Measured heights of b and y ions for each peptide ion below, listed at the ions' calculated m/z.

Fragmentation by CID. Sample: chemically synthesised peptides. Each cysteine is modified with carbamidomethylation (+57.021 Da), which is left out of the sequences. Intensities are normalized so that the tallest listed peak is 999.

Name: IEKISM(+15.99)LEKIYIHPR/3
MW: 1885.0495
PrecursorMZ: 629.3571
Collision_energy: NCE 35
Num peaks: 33
243.134 75 b2
272.172 86 y2
343.193 32 y5(2+)
371.229 64 b3
399.735 64 y6(2+)
409.231 150 y3
416.236 21 b7(2+)
463.782 75 y7(2+)
480.757 43 b8(2+)
484.313 129 b4
522.315 226 y4
528.303 32 y8(2+)
544.805 64 b9(2+)
571.345 32 b5
584.846 32 y9(2+)
601.347 290 b10(2+)
658.363 32 y10(2+)
682.878 118 b11(2+)
685.378 440 y5
701.879 569 y11(2+)
718.380 86 b6
739.420 97 b12(2+)
758.421 687 y12(2+)
798.462 215 y6
807.950 172 b13(2+)
822.469 999 y13(2+)
831.464 43 b7
856.476 54 b14(2+)
886.990 193 y14(2+)
926.557 64 y7
960.507 118 b8
1055.600 11 y8
1088.602 43 b9

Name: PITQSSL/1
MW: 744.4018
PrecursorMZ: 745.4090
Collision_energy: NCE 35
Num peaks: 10
211.144 30 b2
219.134 10 y2
306.166 60 y3
312.192 200 b3
434.225 190 y4
440.250 759 b4
527.282 999 b5
535.272 759 y5
614.314 589 b6
648.356 40 y6

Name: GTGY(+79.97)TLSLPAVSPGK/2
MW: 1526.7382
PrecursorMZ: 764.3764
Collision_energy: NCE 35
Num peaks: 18
301.187 110 y3
388.219 370 y4
459.128 30 b4
487.287 40 y5
558.325 20 y6
560.175 20 b5
655.377 999 y7
656.831 180 y12(2+)
673.259 20 b6
685.342 20 y13(2+)
735.866 20 y14(2+)
855.493 549 y9
873.375 150 b8
968.578 70 y10
1041.465 20 b10
1069.625 100 y11
1140.534 230 b11
1227.566 50 b12

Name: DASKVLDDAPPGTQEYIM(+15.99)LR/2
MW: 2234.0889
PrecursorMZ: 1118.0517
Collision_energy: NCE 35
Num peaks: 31
402.198 20 b4
435.238 20 y3
501.267 60 b5
548.323 10 y4
614.351 70 b6
660.834 10 y11(2+)
711.386 90 y5
729.378 210 b7
840.428 30 y6
844.405 220 b8
915.442 300 b9
968.487 40 y7
981.504 30 y17(2+)
1012.495 30 b10
1025.020 40 y18(2+)
1060.538 140 y19(2+)
1069.535 30 y8
1109.547 20 b11
1126.556 40 y9
1223.609 120 y10
1267.616 10 b13
1320.662 999 y11
1391.699 460 y12
1395.675 10 b14
1506.726 240 y13
1524.718 20 b15
1621.753 90 y14
1687.781 10 b16
1734.837 90 y15
1800.865 20 b17
1833.905 30 y16

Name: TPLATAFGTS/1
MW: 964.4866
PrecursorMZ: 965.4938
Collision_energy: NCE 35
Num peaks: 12
383.229 80 b4
411.187 60 y4
482.225 20 y5
484.277 200 b5
555.314 539 b6
583.272 220 y6
654.309 120 y7
702.382 759 b7
759.404 400 b8
767.393 140 y8
860.451 999 b9
864.446 180 y9

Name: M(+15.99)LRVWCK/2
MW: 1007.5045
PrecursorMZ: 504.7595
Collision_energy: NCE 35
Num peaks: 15
147.113 70 y1
258.652 30 b4(2+)
261.127 40 b2
307.143 480 y2
351.691 120 b5(2+)
374.700 50 y5(2+)
417.228 250 b3
431.242 220 y6(2+)
493.223 340 y3
516.296 190 b4
592.291 160 y4
702.376 999 b5
748.392 120 y5
861.476 50 y6
862.406 779 b6

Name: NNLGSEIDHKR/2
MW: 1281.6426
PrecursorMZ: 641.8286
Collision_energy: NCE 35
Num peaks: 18
229.093 227 b2
303.214 91 y2
342.177 272 b3
399.199 45 b4
440.273 772 y3
471.244 91 y8(2+)
527.786 454 y9(2+)
555.300 272 y4
584.807 136 y10(2+)
615.273 318 b6
668.384 272 y5
797.426 182 y6
843.384 272 b8
884.458 227 y7
941.480 999 y8
980.443 91 b9
1054.564 182 y9
1108.538 227 b10

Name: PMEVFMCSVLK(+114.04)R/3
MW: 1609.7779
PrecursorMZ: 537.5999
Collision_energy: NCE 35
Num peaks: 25
175.119 80 y1
229.101 60 b2
265.674 60 y3(2+)
315.208 60 y4(2+)
358.143 80 b3
358.724 100 y5(2+)
417.257 450 y2
438.740 260 y6(2+)
457.212 130 b4
504.260 190 y7(2+)
530.341 999 y3
577.794 120 y8(2+)
604.280 500 b5
627.328 70 y9(2+)
629.409 350 y4
691.850 280 y10(2+)
716.441 549 y5
718.840 40 b11(2+)
735.320 330 b6
757.370 140 y11(2+)
876.472 140 y6
895.351 80 b7
982.383 110 b8
1081.452 60 b9
1194.536 10 b10

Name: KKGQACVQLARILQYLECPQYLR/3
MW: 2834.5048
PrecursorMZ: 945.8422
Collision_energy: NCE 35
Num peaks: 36
621.303 20 y9(2+)
673.345 20 b6
676.378 80 y5
677.393 40 b12(2+)
733.935 50 b13(2+)
772.413 20 b7
797.964 70 b14(2+)
836.408 160 y6
876.467 50 y13(2+)
879.496 70 b15(2+)
900.472 40 b8
911.985 80 y14(2+)
936.038 30 b16(2+)
965.451 90 y7
968.527 60 y15(2+)
1000.559 140 b17(2+)
1013.556 20 b9
1032.557 90 y16(2+)
1078.535 60 y8
1080.574 90 b18(2+)
1082.091 70 y17(2+)
1084.593 20 b10
1129.101 10 b19(2+)
1162.106 200 y18(2+)
1193.130 20 b20(2+)
1197.625 250 y19(2+)
1240.694 10 b11
1241.598 70 y9
1261.654 120 y20(2+)
1274.662 10 b21(2+)
1290.165 999 y21(2+)
1331.204 60 b22(2+)
1353.778 40 b12
1369.657 50 y10
1482.741 20 y11
1595.825 10 y12